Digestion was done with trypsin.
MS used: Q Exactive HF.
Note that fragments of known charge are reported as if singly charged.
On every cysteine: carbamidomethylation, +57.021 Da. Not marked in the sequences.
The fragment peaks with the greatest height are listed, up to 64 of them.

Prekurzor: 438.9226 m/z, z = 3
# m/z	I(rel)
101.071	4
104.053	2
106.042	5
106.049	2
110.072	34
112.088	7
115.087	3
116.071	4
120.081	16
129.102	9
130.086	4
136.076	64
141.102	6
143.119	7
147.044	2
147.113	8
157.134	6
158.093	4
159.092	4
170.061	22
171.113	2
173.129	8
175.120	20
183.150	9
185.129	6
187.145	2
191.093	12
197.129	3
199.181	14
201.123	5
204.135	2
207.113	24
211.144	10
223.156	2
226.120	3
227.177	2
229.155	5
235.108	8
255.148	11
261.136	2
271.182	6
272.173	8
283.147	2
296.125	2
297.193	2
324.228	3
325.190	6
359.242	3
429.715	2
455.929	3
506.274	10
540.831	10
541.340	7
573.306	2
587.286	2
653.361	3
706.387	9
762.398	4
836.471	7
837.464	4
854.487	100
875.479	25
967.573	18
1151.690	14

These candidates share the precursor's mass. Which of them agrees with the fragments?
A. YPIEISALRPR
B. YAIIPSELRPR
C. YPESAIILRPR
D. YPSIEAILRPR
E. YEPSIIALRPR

The answer is B.

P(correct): 0.99
Annotated peaks: 175.120 is y1, 272.173 is y2, 271.182 is y4(2+), 854.487 is y7, 967.573 is y8, 540.831 is y9(2+), 1151.690 is y10, 235.108 is b2, 158.093 is y1-17, 255.148 is y2-17, 836.471 is y7-18, 837.464 is y7-17, 207.113 is a2, 157.134 is internal AI-28, 183.150 is internal IP-28, 185.129 is internal AI, 199.181 is internal II-28, 211.144 is internal IP, 227.177 is internal II, 324.228 is internal IIP, 112.088 is R-17 immonium, 136.076 is Y immonium